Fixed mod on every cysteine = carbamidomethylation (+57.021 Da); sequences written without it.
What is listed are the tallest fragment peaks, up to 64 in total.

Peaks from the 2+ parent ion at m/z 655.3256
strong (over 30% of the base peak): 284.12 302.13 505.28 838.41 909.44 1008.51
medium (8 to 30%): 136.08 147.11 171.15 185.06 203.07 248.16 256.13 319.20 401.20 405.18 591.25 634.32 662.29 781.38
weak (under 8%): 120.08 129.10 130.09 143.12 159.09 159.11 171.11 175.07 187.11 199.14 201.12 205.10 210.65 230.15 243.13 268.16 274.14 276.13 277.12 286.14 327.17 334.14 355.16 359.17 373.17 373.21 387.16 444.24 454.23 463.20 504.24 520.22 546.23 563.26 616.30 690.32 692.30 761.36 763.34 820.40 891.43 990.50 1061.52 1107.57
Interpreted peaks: {"y1+ +K": 147.11, "y2+ +T": 248.16, "y3+ +A": 319.20, "y4+ +W": 505.28, "y5+ +E": 634.32, "y6+ +F": 781.38, "y7+ +G": 838.41, "y8+ +A": 909.44, "y9+ +V": 1008.51, "y10+ +V": 1107.57, "b2+ +DS": 203.07, "b3+ +V": 302.13, "b4+ +V": 401.20, "y1-H2O+": 129.10, "y1-NH3+": 130.09, "y2-H2O+": 230.15, "y5-H2O+": 616.30, "y7-H2O+": 820.40, "y8-H2O+": 891.43, "y9-H2O+": 990.50, "b2-H2O+": 185.06, "b3-H2O+": 284.12, "b5-H2O+": 454.23, "a2+": 175.07, "a3+": 274.14, "a4+": 373.21, "internal-VA-CO": 143.12, "internal-SV-CO": 159.11, "internal-VA": 171.11, "internal-VV-CO": 171.15, "internal-SV": 187.11, "internal-VV": 199.14, "internal-GF": 205.10, "internal-AGF": 276.13, "internal-FE": 277.12, "internal-GFE": 334.14, "internal-WAT": 359.17, "internal-EWA": 387.16, "internal-AGFE": 405.18, "internal-FEW": 463.20, "internal-GFEW": 520.22, "imm F": 120.08, "imm W": 159.09}
Candidates, best first: {"DSVVAGFEWATK": "99%"}
Elemental formula: C60H88N14O19
Error: +1.2 ppm
Protein match: Translation elongation factor 2-like (LOC116294198, A0A6P8HY58)
Precursor neutral mass: 1308.637 Da

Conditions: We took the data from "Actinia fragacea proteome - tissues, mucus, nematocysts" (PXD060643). The sample derives from Actinia fragacea. Recorded for this sample: material: nematocysts; extract: SDT buffer protein extract, trypsin digest. enzyme=trypsin. Spectra from Q Exactive HF.